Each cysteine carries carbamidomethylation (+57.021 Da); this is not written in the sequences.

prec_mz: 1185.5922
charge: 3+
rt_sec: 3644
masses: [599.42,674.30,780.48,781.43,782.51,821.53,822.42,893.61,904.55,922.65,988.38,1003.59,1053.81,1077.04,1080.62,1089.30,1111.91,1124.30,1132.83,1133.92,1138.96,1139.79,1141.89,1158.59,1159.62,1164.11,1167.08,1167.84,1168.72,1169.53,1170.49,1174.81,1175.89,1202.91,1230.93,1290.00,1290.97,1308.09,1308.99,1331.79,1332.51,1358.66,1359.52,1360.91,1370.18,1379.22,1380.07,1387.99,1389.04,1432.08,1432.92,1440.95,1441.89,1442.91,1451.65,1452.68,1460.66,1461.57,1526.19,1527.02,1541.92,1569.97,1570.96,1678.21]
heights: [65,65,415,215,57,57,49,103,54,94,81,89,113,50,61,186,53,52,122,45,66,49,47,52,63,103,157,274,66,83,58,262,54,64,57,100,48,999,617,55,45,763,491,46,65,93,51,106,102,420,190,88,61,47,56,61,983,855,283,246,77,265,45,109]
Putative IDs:
  SIDTSMGFTPLAGVAMGTRSGN[+0.9840]IDPALIPYIMEK: very likely
PTMs: deamidation on N22
Molecular formula: C156H252N38O50S3
Bonds covered: 13 of 33
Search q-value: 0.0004
Protein: Acetate kinase (ackA, P37877)
Location: 221-254
Protein's organism: Bacillus subtilis
Fragment annotation: 674.30 b7-H2O, 780.48 y6, 781.43 y6 13C, 821.53 b8-H2O, 893.61 y7, 922.65 b9-H2O, 1077.04 b22(2+), 1167.84 y22(2+), 1174.81 y10, 1175.89 y10 13C, 1290.00 y11, 1290.97 y11 13C, 1308.09 y25(2+), 1331.79 b27(2+), 1358.66 y26(2+), 1379.22 b28-H2O(2+), 1432.08 y27(2+), 1460.66 y28(2+), 1526.19 y29(2+), 1569.97 y30(2+), 1678.21 y32(2+)

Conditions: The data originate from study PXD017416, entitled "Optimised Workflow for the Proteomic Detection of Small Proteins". The sample under study is from Bacillus subtilis subsp. subtilis str. 168. Conditions of this sample: strain: 168 trp+; material: cells (intracellular proteins); extract: Lys-C digest; method: LTQ Orbitrap Elite, CID. MS/MS fragmentation: CID. MS2 resolution: low (0.5 m/z tolerance).